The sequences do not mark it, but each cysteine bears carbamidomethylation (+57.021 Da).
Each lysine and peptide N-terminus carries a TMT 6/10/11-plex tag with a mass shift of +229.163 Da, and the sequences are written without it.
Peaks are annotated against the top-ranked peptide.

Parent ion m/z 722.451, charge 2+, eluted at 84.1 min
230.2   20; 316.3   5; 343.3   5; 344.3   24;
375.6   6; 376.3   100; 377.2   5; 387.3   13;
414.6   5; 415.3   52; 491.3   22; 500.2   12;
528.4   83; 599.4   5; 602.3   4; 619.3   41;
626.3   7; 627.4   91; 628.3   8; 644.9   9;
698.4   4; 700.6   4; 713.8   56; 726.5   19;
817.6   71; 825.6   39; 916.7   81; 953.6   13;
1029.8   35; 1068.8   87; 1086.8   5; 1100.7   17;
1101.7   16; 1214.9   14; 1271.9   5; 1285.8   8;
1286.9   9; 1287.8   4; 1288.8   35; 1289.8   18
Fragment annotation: a(1)+ (316.3), b(1)+ (344.3), y(1)+ (376.3), y(1)+ M+1 (377.2), a(2)+ (387.3), b(2)+ (415.3), y(2)+ (491.3), b(3)+ (528.4), a(4)+ (599.4), y(3)-NH3+ (602.3), y(3)+ (619.3), b(4)+ (627.4), b(4)+ M+1 (628.3), precursor-H2O++ (713.8), b(5)+ (726.5), y(5)+ (817.6), b(6)+ (825.6), y(6)+ (916.7), b(7)+ (953.6), y(7)+ (1029.8), b(8)+ (1068.8), y(8)+ (1100.7)
Possible peptides:
- NAIVVVQDK - 0.99
PTMs: only the fixed ones | Explained intensity: 82% | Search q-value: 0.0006 | Source protein: DNA-directed RNA polymerases I (PAPYR_2523, A0ABQ8UQG1) | Position in protein: 95-103 | Precursor neutral mass: 1442.887 Da

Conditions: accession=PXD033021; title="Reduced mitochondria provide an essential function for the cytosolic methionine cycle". Sample: Paratrimastix pyriformis. The sample: material: cells; tmt channels: differential centrifugation subcellular fractions (LOPIT). The digest was prepared with trypsin. Mass spectrometer Orbitrap Fusion, fragmentation CID. Fragment tolerance: 0.5 m/z.